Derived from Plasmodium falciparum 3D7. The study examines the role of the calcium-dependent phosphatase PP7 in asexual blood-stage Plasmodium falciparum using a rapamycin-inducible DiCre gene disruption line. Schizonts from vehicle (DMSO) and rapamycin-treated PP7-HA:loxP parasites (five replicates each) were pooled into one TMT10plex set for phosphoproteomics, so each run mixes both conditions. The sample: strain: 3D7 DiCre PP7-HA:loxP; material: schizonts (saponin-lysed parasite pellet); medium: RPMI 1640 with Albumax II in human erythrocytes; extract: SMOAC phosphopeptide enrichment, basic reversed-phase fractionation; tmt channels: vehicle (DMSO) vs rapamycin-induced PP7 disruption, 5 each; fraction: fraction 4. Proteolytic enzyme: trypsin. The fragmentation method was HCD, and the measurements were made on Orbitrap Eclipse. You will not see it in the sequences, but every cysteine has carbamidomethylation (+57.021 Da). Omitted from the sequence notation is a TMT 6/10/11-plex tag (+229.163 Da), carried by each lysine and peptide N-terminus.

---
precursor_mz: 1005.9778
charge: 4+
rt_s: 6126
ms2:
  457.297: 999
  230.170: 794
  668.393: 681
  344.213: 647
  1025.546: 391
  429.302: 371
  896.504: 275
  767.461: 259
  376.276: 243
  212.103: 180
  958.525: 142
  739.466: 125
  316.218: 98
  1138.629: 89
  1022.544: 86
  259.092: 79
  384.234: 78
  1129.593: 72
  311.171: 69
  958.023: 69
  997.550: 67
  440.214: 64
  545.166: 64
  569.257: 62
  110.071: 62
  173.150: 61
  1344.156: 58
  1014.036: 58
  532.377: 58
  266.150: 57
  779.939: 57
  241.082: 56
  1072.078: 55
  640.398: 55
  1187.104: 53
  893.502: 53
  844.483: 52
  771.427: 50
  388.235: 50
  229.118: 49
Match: NIPNVEEINS[+79.9663]MDDVEENINEKNS[+79.9663]NERK
Estimated probability: 99%
Theoretical neutral mass: 4019.8793 Da | Error: +0.7 ppm | Species: Plasmodium falciparum | Neutral mass: 4019.882 Da
Ion assignments:
m/z 376.28: y1
m/z 532.38: y2
m/z 388.24: y4(2+)
m/z 344.21: b1
m/z 457.30: b2
m/z 668.39: b4
m/z 767.46: b5
m/z 896.50: b6
m/z 1025.55: b7
m/z 1138.63: b8
m/z 844.48: y5-H3PO4
m/z 958.53: y6-H3PO4
m/z 779.94: y9-H3PO4(2+)
m/z 893.50: y11-H3PO4(2+)
m/z 958.02: y12-H3PO4(2+)
m/z 1022.54: y13-H3PO4(2+)
m/z 1072.08: y14-H3PO4(2+)
m/z 1129.59: y15-H3PO4(2+)
m/z 1187.10: y16-H3PO4(2+)
m/z 316.22: a1
m/z 429.30: a2
m/z 640.40: a4
m/z 739.47: a5
m/z 997.55: a7
m/z 212.10: internal-PN
m/z 229.12: internal-VE
m/z 241.08: internal-EE-H2O
m/z 259.09: internal-EE
m/z 311.17: internal-PNV
m/z 440.21: internal-PNVE
m/z 569.26: internal-PNVEE
m/z 230.17: tag ion